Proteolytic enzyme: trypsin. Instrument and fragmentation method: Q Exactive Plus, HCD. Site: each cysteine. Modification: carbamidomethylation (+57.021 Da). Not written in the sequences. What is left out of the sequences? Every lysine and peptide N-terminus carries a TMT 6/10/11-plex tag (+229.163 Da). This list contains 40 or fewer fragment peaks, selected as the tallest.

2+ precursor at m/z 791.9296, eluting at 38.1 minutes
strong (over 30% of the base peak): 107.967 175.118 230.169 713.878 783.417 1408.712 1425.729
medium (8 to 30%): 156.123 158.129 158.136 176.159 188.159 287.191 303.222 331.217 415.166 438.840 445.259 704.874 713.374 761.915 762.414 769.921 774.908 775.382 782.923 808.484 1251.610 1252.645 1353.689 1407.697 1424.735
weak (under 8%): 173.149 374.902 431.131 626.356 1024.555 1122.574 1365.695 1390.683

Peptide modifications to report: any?
No, there is none to report.

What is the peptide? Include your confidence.
TNNSEKFER
Reliability: confident

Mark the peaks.
175.118 y1
808.484 y4
1024.555 y6
1252.645 y8
331.217 b1
445.259 b2
775.382 b5
704.874 b8^2
303.222 a1
782.923 parent-18^2
783.417 parent-17^2
230.169 intact tag